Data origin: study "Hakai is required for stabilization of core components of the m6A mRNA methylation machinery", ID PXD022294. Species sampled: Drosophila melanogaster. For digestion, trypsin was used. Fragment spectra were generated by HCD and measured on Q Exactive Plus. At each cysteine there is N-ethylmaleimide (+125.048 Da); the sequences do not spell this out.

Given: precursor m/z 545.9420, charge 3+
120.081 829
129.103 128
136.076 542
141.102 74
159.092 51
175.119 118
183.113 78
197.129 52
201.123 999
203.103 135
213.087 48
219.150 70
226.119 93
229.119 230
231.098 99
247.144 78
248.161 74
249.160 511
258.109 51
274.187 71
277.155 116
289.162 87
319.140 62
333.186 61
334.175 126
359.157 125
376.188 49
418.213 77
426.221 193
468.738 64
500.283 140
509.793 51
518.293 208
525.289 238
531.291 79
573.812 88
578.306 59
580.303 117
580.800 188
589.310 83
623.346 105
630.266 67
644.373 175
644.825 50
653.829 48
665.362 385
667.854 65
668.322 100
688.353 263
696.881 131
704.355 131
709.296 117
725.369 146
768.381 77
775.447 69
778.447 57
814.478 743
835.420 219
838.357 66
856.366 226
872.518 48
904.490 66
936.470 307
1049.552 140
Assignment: DLTEQLTFYVHNR (confident, 99%)
Modified residues: none | Matched intensity: 52% | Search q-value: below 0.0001 | Neutral mass: 1634.804 Da
Peak annotations: imm(F) at 120.081, imm(Y) at 136.076, y1 at 175.119, a2 at 201.123, int. TE-CO at 203.103, int. TE-H2O at 213.087, b2 at 229.119, int. TE at 231.098, int. EQ at 258.109, y2 at 289.162, int. TEQ at 359.157, y6++ at 418.213, y3 at 426.221, y7++ at 468.738, y4 at 525.289, y9-H2O++ at 580.303, y9-NH3++ at 580.800, y9++ at 589.310, y10-H2O++ at 644.825, y10++ at 653.829, y5 at 688.353, y11++ at 704.355, y6 at 835.420, y7 at 936.470, y8 at 1049.552
Another precursor seems to contribute: YLGLLENLR, charge 2, m/z 545.82; its peaks: b2 at 277.155, b3 at 334.175, y4 at 531.291, y5 at 644.373, y7 at 814.478